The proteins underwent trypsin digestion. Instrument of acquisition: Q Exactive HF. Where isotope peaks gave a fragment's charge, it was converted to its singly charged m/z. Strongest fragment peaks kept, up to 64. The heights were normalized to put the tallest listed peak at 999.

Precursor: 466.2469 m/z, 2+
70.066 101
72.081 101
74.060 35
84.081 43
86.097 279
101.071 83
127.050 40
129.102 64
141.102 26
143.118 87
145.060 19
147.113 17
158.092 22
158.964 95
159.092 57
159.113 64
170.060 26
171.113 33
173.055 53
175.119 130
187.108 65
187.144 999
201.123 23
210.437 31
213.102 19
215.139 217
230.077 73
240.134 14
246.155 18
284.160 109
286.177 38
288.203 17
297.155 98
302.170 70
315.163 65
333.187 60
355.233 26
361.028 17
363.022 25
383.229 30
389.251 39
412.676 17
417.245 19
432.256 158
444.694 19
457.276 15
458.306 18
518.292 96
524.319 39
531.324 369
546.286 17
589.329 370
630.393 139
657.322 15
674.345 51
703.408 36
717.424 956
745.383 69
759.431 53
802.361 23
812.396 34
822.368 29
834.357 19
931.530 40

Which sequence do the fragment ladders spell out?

A neutral mass of 930.479 Da follows from the precursor at m/z 466.2469 with charge 2+.

Reading the y ions from the C-terminus, with water plus a proton (19.018) as the start:
y1 175.119: +156.101 = R
y2 288.203: +113.084 = L/I
y3 389.251: +101.048 = T
y4 518.292: +129.041 = E
y5 589.329: +71.037 = A
y7 759.431: +170.102 = a gap, perhaps A + V, or G + L/I
Last y ion to whole peptide (MH+): 172.06 = a gap, perhaps D + G

b series, read from the N-terminus, starting from a proton (1.007):
b2 173.055: +172.048 = a gap, perhaps D + G
b3 230.077: +57.022 = G

Given the precursor mass, the b ion at 230.077 and the y ion at 589.329 break bonds that are 113.09 apart: L/I

Together the steps give [172.048]GLAETLR, with each open stretch written as its mass. Mass does not tell L from I, so L stands for either.

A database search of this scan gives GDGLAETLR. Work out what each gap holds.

GD weighs 172.048, for the gap of 172.048.
Whole peptide: calculated 930.477 Da, measured 930.479.

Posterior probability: 0.99
Peaks accounted for:
immonium T 74.060
immonium L/I 86.097
a2 145.060
y1-NH3 158.092
b2 173.055
y1 175.119
b3 230.077
y2 288.203
y3 389.251
y4 518.292
y5 589.329
y7 759.431